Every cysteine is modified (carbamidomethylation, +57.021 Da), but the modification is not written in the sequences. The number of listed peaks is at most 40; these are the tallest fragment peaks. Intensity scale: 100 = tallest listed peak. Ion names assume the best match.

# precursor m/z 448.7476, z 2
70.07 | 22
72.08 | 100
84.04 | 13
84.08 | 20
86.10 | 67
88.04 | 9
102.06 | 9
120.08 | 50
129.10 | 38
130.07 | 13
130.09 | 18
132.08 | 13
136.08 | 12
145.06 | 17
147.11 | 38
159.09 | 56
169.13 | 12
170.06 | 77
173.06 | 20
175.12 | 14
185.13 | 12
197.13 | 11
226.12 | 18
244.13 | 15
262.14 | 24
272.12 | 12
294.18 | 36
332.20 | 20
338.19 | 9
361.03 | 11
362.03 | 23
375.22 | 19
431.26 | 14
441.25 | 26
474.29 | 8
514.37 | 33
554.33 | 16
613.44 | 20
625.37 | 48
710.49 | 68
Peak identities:
y1+: 147.11
y2+: 294.18
y3+: 441.25
y4+: 554.33
y5+: 625.37
b2+: 173.06
b3+: 272.12
y1-H2O+: 129.10
y1-NH3+: 130.09
a1+: 88.04
a2+: 145.06
a3+: 244.13
AL internal: 185.13
ALF internal: 332.20
VALF internal: 431.26
imm(V): 72.08
imm(K-NH3): 84.08
imm(L/I): 86.10
imm(F): 120.08
Sequence: DGVALFFK
Confidence: 99%
Chemical formula: C44H65N9O11; Monoisotopic mass: 895.4804 Da; Precursor error: +0.3 ppm; Explained intensity: 54%; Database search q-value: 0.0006; Species: Sordaria macrospora; Residues the ladder does not order: D1-G2

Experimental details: The sample originates from Sordaria macrospora. Conditions of this sample: material: mycelium; medium: Sordaria Westergaard's medium with 50 nM biotin and 40 mg/L arginine; time: 4 days growth; treatment: biotin boost 10 µM, 30 min; extract: biotin affinity purification (Strep-Tactin). Peptides were produced with trypsin as the protease. The instrument in this experiment was Q Exactive HF. Fragments with a clear isotope pattern were recalculated as singly charged ions.